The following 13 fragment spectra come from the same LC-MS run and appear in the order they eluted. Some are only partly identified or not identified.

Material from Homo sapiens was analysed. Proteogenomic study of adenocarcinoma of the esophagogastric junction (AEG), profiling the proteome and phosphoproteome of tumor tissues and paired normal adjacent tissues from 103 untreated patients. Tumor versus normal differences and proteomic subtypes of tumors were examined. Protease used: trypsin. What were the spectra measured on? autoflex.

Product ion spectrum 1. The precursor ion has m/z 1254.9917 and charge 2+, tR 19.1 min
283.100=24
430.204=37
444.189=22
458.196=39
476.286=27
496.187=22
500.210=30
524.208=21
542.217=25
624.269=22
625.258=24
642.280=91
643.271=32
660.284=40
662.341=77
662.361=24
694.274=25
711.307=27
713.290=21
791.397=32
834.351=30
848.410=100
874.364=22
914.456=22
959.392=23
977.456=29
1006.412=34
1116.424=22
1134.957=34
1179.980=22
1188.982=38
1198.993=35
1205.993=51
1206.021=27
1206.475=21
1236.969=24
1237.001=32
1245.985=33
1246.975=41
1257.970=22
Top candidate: NQSGATTSSGDTES(ph)EEGEGETTVR
Confidence: more likely than not, 75%
Close rivals: NQSGATTSSGDT(ph)ESEEGEGETTVR (less likely, 10%)
The peaks do not settle the modification site.
Ion assignments (top candidate):
- y(4), 476.286
- y(6), 662.341
- y(7), 791.397
- y(8), 848.410
- y(9), 977.456
- b(5), 458.196
- b(7), 660.284
- b(9), 834.351
- b(11), 1006.412
- y(23)-H2O 2+, 1188.982
- b(6)-NH3, 542.217
- b(7)-H2O, 642.280
- b(7)-NH3, 643.271
- b(10)-NH3, 874.364
- a(5), 430.204
- parent-H3PO4 2+, 1206.021
- parent-H2O 2+, 1245.985

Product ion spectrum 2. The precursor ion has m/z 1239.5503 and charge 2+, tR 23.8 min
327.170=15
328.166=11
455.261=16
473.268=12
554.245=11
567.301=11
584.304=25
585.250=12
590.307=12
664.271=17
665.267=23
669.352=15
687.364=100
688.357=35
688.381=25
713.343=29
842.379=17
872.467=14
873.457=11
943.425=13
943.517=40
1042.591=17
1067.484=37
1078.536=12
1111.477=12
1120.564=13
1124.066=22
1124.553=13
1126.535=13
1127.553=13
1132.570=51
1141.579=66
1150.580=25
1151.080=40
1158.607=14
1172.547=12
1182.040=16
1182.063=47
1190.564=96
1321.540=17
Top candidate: KES(ph)KEEETS(ph)IDVAGKPNEVTK
Confidence: highly likely, 85%
Close rivals: KES(ph)KEEET(ph)SIDVAGKPNEVTK (less likely, 10%)
The peaks do not settle the modification site.
Ion assignments (top candidate):
- y(5), 590.307
- y(6), 687.364
- y(8), 872.467
- y(9), 943.517
- y(10), 1042.591
- y(6)-H2O, 669.352
- y(20)-H3PO4 2+, 1126.535
- b(3)-H3PO4, 327.170
- b(4)-H3PO4, 455.261
- b(5)-H3PO4, 584.304
- b(5)-H2O, 664.271
- b(5)-NH3, 665.267
- b(6)-H3PO4, 713.343
- b(7)-H3PO4, 842.379
- b(8)-H3PO4, 943.425
- parent-H3PO4 2+, 1190.564

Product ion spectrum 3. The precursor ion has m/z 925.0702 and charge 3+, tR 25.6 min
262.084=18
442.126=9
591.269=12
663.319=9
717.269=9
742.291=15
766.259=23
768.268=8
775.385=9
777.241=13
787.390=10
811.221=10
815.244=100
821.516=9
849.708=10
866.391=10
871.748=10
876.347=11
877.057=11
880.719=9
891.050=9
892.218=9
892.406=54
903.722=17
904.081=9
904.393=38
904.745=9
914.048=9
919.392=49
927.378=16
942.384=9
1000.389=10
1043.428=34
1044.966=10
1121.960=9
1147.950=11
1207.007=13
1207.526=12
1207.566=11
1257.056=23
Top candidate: NM(ox)VDLVNTHHLHS(ph)SSDDEDDRLK
Confidence: less likely, 30%
Close rivals: NM(ox)VDLVNTHHLHSSS(ph)DDEDDRLK (less likely, 30%); NM(ox)VDLVNTHHLHSS(ph)SDDEDDRLK (less likely, 30%)
The peaks do not settle the modification site.
Ion assignments (top candidate):
- y(6), 775.385
- y(12) 2+, 742.291
- y(17) 2+, 1043.428
- y(20) 2+, 1207.007
- b(2), 262.084
- b(16) 2+, 942.384
- b(19) 2+, 1121.960
- y(15)-NH3 2+, 927.378
- y(21)-H3PO4 2+, 1207.566
- b(15)-NH3 2+, 876.347
- parent-H3PO4 3+, 892.406
- parent-NH3 3+, 919.392

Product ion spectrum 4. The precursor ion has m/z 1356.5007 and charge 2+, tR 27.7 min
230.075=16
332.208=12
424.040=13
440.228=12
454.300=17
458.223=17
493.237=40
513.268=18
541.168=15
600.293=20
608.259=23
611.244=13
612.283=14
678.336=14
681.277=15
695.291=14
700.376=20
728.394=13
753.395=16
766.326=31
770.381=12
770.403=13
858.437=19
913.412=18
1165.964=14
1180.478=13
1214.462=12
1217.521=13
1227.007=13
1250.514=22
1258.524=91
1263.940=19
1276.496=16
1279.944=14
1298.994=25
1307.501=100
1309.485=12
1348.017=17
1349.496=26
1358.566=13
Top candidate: SVS(ph)KESVASM(ox)GADS(ph)GDDFASDGSSSR
Confidence: less likely, 30%
Close rivals: SVS(ph)KESVAS(ph)M(ox)GADSGDDFASDGSSSR (less likely, 25%); S(ph)VSKESVASM(ox)GADS(ph)GDDFASDGSSSR (less likely, 10%); SVSKES(ph)VASM(ox)GADS(ph)GDDFASDGSSSR (less likely, 10%)
The peaks do not settle the modification site.
Ion assignments (top candidate):
- y(5), 493.237
- y(6), 608.259
- y(7), 695.291
- y(8), 766.326
- y(9), 913.412
- b(5), 611.244
- y(24)-H3PO4 2+, 1214.462
- b(5)-H3PO4, 513.268
- b(6)-H3PO4, 600.293
- b(8)-H3PO4, 770.403
- parent-H3PO4 2+, 1307.501
- parent-NH3 2+, 1348.017

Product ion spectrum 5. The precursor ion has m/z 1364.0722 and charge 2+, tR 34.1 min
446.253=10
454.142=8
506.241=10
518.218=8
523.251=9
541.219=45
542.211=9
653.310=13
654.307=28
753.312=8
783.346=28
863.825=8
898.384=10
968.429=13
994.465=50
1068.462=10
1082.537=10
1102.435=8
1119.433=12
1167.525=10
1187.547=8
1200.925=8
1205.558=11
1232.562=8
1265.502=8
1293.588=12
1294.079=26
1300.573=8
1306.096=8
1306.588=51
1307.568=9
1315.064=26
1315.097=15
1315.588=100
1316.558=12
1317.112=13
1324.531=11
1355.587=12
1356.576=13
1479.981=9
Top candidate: SVC(cam)GHLENTSVGNS(ph)PNPSSAENSFR
Confidence: more likely than not, 80%
Close rivals: SVC(cam)GHLENTS(ph)VGNSPNPSSAENSFR (less likely, 5%)
The peaks do not settle the modification site.
Ion assignments (top candidate):
- y(9), 994.465
- y(11), 1205.558
- b(5), 541.219
- b(6), 654.307
- b(7), 783.346
- b(13), 1355.587
- y(4)-NH3, 506.241
- y(11)-H2O, 1187.547
- b(10)-NH3, 1068.462
- b(11)-NH3, 1167.525
- parent-H3PO4 2+, 1315.097

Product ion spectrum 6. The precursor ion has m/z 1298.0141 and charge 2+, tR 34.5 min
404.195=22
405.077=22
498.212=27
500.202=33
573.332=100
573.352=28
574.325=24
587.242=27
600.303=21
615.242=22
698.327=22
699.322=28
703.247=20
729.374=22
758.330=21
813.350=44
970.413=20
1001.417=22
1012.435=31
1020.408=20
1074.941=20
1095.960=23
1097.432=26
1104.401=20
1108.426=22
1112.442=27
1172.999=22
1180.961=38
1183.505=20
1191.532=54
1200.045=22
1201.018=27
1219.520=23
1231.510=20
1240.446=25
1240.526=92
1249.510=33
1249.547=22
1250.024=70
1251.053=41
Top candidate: HTGMASIDSS(ph)APETTSDSS(ph)PTLSR
Confidence: less likely, 35%
Close rivals: HTGMASIDS(ph)SAPETTSDSS(ph)PTLSR (less likely, 10%)
The peaks do not settle the modification site.
Ion assignments (top candidate):
- y(5), 573.332
- y(11), 1231.510
- b(5), 498.212
- b(7), 698.327
- b(8), 813.350
- y(7)-H3PO4, 729.374
- y(10)-H2O, 1112.442

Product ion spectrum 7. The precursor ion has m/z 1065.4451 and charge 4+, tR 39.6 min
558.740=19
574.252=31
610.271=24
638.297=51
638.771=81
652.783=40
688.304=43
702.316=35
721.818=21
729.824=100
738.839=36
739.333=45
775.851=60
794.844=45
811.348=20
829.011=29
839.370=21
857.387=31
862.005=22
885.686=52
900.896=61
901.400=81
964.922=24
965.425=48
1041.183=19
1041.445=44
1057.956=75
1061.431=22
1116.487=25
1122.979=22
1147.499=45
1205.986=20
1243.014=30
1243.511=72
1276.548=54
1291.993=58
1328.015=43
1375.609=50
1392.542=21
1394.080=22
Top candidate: (pyro)-QPQENTTHVEEVTEAGDS(ph)EGEQSYFVSTPDEHPGGHDR
Confidence: highly likely, 85%
Ion assignments:
- y(6), 638.297
- y(10), 1116.487
- y(10) 2+, 558.740
- y(12) 2+, 652.783
- y(13) 2+, 702.316
- y(14) 2+, 775.851
- y(15) 2+, 857.387
- y(16) 2+, 900.896
- y(17) 2+, 964.922
- y(19) 2+, 1057.956
- y(21) 2+, 1205.986
- y(23) 2+, 1291.993
- b(10), 1147.499
- b(10) 2+, 574.252
- b(11), 1276.548
- b(11) 2+, 638.771
- b(12), 1375.609
- b(12) 2+, 688.304
- b(13) 2+, 738.839
- y(23)-H3PO4 2+, 1243.014
- b(13)-H2O 2+, 729.824
- b(14)-NH3 2+, 794.844
- y(16) 2+ isotope, 901.400
- y(17) 2+ isotope, 965.425
- y(23)-H3PO4 2+ isotope, 1243.511

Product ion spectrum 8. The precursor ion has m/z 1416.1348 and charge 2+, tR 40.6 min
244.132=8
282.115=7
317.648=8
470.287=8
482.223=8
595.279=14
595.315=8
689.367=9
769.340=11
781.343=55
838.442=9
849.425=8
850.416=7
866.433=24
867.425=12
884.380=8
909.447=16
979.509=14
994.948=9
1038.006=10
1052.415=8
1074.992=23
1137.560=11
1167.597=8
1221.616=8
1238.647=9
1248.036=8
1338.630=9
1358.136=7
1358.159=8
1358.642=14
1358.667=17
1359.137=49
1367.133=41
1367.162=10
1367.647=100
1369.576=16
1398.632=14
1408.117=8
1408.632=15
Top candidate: GSVILDSGHLSTASSS(ph)DDLKGEEGSFR
Confidence: about even, 50%
Close rivals: GSVILDSGHLSTASS(ph)SDDLKGEEGSFR (less likely, 30%); GSVILDSGHLSTAS(ph)SSDDLKGEEGSFR (less likely, 10%)
The peaks do not settle the modification site.
Ion assignments (top candidate):
- y(5), 595.279
- y(7), 781.343
- y(8), 909.447
- y(10), 1137.560
- b(3), 244.132
- b(9), 866.433
- b(10), 979.509
- b(12), 1167.597
- b(13), 1238.647
- y(13)-H3PO4, 1408.632
- y(21)-H3PO4 2+, 1074.992
- y(26)-H3PO4 2+, 1338.630
- a(9), 838.442
- parent-H3PO4 2+, 1367.162

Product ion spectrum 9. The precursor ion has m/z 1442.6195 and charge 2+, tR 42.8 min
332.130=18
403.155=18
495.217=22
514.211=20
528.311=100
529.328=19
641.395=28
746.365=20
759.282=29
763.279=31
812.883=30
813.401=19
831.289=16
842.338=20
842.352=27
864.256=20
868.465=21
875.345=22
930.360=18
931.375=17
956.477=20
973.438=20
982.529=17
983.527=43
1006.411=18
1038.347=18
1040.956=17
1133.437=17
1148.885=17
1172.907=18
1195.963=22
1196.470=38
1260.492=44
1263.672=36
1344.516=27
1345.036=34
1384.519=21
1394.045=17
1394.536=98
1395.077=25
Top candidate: MAESPC(cam)SPSGQQPPS(ph)PPSPDELPANVK
Confidence: more likely than not, 80%
Close rivals: MAESPC(cam)SPSGQQPPSPPS(ph)PDELPANVK (less likely, 5%)
The peaks do not settle the modification site.
Ion assignments (top candidate):
- y(5), 528.311
- y(6), 641.395
- y(9), 982.529
- y(12), 1263.672
- y(15) 2+, 812.883
- b(3), 332.130
- b(7), 763.279
- b(12), 1260.492

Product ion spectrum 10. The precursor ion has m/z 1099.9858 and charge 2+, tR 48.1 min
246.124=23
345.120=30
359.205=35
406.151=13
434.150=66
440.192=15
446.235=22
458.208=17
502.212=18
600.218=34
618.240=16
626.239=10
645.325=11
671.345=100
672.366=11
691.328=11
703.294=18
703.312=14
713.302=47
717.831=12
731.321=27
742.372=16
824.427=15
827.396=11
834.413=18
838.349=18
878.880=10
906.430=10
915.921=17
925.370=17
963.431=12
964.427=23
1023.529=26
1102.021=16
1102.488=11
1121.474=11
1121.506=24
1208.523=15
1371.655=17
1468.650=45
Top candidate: C(cam)IC(cam)PSLPYSPVSS(ph)PQSSPR
Confidence: highly likely, 95%
Ion assignments:
- y(3), 359.205
- y(4), 446.235
- y(6), 671.345
- y(7), 838.349
- y(8), 925.370
- y(10), 1121.506
- y(11), 1208.523
- y(13), 1468.650
- y(17) 2+, 963.431
- b(3), 434.150
- b(5), 618.240
- b(6), 731.321
- y(8)-H3PO4, 827.396
- y(10)-H3PO4, 1023.529
- y(14)-H3PO4 2+, 742.372
- y(16)-H3PO4 2+, 834.413
- b(5)-H2O, 600.218
- b(6)-H2O, 713.302
- a(2), 246.124
- a(3), 406.151
- IC(cam)PS internal, 458.208
- PSLPYS internal, 645.325

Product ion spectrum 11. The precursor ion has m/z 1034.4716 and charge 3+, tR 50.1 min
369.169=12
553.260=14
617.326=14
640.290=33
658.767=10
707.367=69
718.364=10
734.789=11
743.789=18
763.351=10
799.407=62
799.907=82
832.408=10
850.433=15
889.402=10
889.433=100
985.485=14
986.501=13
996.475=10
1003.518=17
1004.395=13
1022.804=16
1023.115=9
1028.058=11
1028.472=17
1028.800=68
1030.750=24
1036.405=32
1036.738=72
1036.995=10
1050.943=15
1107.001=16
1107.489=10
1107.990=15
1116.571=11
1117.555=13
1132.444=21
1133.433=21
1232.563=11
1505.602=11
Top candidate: (pyro)-QEKPSSPS(ph)PMPSSTPSPSLNLGNTEEAIR
Confidence: highly likely, 85%
Close rivals: (pyro)-QEKPSS(ph)PSPMPSSTPSPSLNLGNTEEAIR (less likely, 5%)
The peaks do not settle the modification site.
Ion assignments (top candidate):
- y(5), 617.326
- y(6), 718.364
- y(7), 832.408
- y(8), 889.433
- y(10), 1116.571
- y(13) 2+, 707.367
- y(15) 2+, 799.407
- y(19) 2+, 985.485
- b(5), 553.260
- b(6), 640.290
- b(10), 1132.444
- b(12) 2+, 658.767
- b(21) 2+, 1107.001
- b(14)-H2O 2+, 743.789
- parent-H2O 3+, 1028.472
- parent-NH3 3+, 1028.800
- y(15) 2+ isotope, 799.907

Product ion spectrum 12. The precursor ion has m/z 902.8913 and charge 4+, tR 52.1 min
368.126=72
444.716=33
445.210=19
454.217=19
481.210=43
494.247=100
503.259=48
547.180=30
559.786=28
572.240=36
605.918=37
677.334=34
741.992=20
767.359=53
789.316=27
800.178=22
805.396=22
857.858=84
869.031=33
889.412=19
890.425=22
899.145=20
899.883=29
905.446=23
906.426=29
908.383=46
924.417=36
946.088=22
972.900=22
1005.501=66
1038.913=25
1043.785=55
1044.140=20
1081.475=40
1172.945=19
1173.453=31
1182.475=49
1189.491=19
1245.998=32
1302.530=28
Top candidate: M(ox)GYLPVQTVLEGDNMETPASSPQLSHDDTHS(ph)R
Confidence: less likely, 25%
Close rivals: M(ox)GYLPVQTVLEGDNMETPASS(ph)PQLSHDDTHSR (less likely, 20%); M(ox)GYLPVQTVLEGDNMETPASSPQLSHDDT(ph)HSR (less likely, 15%); M(ox)GYLPVQTVLEGDNMETPASSPQLS(ph)HDDTHSR (less likely, 15%)
The peaks do not settle the modification site.
Ion assignments (top candidate):
- y(15) 2+, 857.858
- y(15) 3+, 572.240
- y(16) 2+, 908.383
- y(16) 3+, 605.918
- y(17) 2+, 972.900
- y(22) 2+, 1245.998
- y(23) 2+, 1302.530
- b(3), 368.126
- b(4), 481.210
- b(6), 677.334
- b(7), 805.396
- b(8), 906.426
- b(9), 1005.501
- y(16)-NH3 2+, 899.883
- y(21)-NH3 2+, 1172.945
- b(8)-NH3, 889.412
- y(21)-NH3 2+ isotope, 1173.453

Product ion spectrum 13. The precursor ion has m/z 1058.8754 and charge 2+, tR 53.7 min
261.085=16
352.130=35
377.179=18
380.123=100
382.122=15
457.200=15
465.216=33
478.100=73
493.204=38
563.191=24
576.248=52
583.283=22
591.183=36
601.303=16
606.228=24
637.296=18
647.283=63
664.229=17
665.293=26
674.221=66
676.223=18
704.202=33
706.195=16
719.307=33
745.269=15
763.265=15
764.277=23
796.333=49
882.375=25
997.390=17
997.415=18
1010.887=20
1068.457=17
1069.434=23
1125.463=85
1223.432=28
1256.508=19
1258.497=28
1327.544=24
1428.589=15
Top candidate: M(ox)S(ph)YLTAMGADYLSC(cam)DS(ph)R
Confidence: about even, 60%
Close rivals: M(ox)S(ph)YLTAMGADYLS(ph)C(cam)DSR (less likely, 35%)
The peaks do not settle the modification site.
Ion assignments (top candidate):
- y(5), 704.202
- y(10), 1223.432
- b(3), 478.100
- b(4), 591.183
- b(6), 763.265
- y(5)-H3PO4, 606.228
- y(6)-H3PO4, 719.307
- y(7)-H3PO4, 882.375
- y(8)-H3PO4, 997.390
- y(10)-H3PO4, 1125.463
- b(3)-H3PO4, 380.123
- b(4)-H3PO4, 493.204
- b(5)-H2O, 674.221
- b(6)-H3PO4, 665.293
- b(7)-H3PO4, 796.333
- a(4), 563.191